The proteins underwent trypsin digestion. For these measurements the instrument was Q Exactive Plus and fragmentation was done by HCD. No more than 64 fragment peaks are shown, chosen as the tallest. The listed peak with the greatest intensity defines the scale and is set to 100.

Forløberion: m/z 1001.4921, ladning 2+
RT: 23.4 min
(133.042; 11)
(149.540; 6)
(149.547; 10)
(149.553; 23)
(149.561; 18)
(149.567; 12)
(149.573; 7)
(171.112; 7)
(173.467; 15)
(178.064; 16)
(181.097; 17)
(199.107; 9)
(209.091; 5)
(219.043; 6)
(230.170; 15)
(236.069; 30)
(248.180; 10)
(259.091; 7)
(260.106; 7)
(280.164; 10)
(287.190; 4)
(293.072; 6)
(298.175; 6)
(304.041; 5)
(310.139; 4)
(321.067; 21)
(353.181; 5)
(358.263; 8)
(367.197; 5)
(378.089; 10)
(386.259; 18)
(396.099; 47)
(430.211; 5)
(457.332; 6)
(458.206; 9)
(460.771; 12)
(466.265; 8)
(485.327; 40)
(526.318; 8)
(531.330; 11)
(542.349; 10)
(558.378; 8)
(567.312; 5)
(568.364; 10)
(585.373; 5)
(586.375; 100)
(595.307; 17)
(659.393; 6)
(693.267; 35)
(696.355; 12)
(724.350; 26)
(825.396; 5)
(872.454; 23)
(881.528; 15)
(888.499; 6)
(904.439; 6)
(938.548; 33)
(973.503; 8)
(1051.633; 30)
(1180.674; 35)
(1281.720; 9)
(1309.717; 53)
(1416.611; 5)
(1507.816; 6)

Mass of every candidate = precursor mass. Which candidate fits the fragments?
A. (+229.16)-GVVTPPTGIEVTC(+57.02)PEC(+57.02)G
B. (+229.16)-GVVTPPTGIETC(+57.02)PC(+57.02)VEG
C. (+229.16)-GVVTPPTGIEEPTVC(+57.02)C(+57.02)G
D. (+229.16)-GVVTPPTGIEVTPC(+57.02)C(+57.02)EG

(+229.16)-GVVTPPTGIEEPTVC(+57.02)C(+57.02)G, labeled C.

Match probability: 0.99
Fragment matches:
236.069 → y2+
396.099 → y3+
693.267 → y6+
1416.611 → y13+
287.190 → b1+
386.259 → b2+
485.327 → b3+
586.375 → b4+
881.528 → b7+
938.548 → b8+
1051.633 → b9+
1180.674 → b10+
1309.717 → b11+
1507.816 → b13+
378.089 → y3-H2O+
568.364 → b4-H2O+
358.263 → a2+
457.332 → a3+
558.378 → a4+
1281.720 → a11+
171.112 → internal GI
181.097 → internal TP-H2O
199.107 → internal TP
259.091 → internal EE
260.106 → internal VC(+57.02)
280.164 → internal VTP-H2O
293.072 → internal C(+57.02)C(+57.02)-CO
298.175 → internal VTP
321.067 → internal C(+57.02)C(+57.02)
353.181 → internal PPTG
458.206 → internal PTVC(+57.02)
466.265 → internal PPTGI
595.307 → internal PPTGIE
133.042 → immonium C(cam)
230.170 → tag ion